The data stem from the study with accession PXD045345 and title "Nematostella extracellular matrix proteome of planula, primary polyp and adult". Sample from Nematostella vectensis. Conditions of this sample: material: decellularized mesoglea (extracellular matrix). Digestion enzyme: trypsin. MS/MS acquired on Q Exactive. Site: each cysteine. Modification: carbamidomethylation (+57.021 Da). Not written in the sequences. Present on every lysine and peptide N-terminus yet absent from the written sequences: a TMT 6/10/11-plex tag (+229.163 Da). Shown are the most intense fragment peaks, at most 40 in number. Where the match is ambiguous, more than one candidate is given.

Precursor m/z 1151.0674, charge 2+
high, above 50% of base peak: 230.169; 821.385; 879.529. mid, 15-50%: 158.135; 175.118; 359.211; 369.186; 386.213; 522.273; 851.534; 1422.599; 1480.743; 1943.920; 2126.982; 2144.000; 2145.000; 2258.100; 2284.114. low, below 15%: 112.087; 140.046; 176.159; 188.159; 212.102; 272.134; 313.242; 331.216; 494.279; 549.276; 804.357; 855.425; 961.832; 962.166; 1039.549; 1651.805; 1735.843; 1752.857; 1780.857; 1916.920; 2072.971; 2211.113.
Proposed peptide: EYKPACGTDGNTYPNR
Probability correct: 99%
Formula: C93[13C]8H155N25[15N]2O32S | Monoisotopic mass: 2300.1261 Da | Mass error: -2.6 ppm | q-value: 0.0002 | Protein's organism: Nematostella vectensis
Fragment assignments:
- immonium R-NH3, 112.087
- y1, 175.118
- int. PN, 212.102
- tag ion, 230.169
- y2-NH3, 272.134
- a1, 331.216
- b1, 359.211
- y3-NH3, 369.186
- y3, 386.213
- a2, 494.279
- b2, 522.273
- y4, 549.276
- y7-NH3, 804.357
- y7, 821.385
- a3, 851.534
- b3, 879.529
- y13, 1422.599
- b9, 1480.743
- b11, 1651.805
- b12, 1752.857